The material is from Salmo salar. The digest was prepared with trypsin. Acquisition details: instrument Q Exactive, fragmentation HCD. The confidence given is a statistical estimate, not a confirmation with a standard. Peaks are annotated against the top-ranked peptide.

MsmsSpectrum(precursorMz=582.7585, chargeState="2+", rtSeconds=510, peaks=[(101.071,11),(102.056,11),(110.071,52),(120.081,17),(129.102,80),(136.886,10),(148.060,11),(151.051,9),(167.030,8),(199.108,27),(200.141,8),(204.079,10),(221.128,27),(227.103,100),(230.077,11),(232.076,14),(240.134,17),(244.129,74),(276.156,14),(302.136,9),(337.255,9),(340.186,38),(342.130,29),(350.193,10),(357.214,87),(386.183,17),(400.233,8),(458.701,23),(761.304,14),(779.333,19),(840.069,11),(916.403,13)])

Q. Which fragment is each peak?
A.
148.060 y1 +E
276.156 y2 +K
779.333 y6
916.403 y7 +H
458.701 y7(2+)
386.183 b3 +TFH
761.304 b6 +SC[Carbamidomethyl]Q
221.128 a2
101.071 imm. Q
102.056 imm. E
110.071 imm. H
120.081 imm. F

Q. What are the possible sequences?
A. TFHSC[Carbamidomethyl]QQKE
Reliability: high

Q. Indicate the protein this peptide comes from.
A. Serotransferrin-1 (tf1, P80426), residues 682 to 690 (other genes whose proteins hold it: 4).

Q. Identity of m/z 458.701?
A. m/z 458.701 is y7(2+): the last 7 residues (HSCQQKE), charge 2+.

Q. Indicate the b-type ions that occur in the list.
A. b3 and b6.

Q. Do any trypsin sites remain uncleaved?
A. The sequence shows 1: after K8.